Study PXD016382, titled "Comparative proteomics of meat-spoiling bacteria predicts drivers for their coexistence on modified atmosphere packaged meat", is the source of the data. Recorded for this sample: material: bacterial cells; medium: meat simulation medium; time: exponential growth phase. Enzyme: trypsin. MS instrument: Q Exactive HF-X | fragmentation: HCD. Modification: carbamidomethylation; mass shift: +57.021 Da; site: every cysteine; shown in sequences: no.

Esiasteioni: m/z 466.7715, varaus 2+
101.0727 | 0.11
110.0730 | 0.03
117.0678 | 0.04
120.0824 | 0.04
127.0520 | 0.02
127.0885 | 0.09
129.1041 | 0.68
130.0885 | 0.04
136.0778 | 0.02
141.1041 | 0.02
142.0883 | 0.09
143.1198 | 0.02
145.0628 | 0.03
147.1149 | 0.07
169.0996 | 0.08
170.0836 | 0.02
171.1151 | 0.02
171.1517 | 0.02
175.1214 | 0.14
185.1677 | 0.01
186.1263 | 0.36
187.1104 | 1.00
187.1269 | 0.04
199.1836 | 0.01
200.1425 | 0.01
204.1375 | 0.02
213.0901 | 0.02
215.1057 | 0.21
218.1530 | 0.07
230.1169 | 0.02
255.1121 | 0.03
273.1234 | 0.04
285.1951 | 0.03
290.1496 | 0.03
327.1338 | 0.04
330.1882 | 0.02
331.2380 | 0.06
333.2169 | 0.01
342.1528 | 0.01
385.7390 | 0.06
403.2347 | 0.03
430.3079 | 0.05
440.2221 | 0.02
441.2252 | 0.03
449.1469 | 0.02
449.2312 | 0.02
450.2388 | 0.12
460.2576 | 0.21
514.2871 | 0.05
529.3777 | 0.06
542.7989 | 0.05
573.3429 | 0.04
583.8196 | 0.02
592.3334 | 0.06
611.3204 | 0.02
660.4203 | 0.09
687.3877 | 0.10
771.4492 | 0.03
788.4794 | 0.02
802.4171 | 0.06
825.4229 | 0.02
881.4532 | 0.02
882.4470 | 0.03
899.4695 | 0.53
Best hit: GSQMVVLAK
Chance of being right: 90%
Modifications: none
Monoisotopic mass: 931.5161 Da
Matched intensity: 27%
Backbone bonds with an ion: 7 of 8
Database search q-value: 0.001
Cleavage: one end was not made by the enzyme
Ions assigned: immonium Q at 101.0727; a2 at 117.0678; b2-H2O at 127.0520; y1-H2O at 129.1041; y1-NH3 at 130.0885; b2 at 145.0628; y1 at 147.1149; y2-H2O at 200.1425; y2 at 218.1530; b3-H2O at 255.1121; b3 at 273.1234; y3 at 331.2380; y4 at 430.3079; y5 at 529.3777; y6 at 660.4203; y7-NH3 at 771.4492; y7 at 788.4794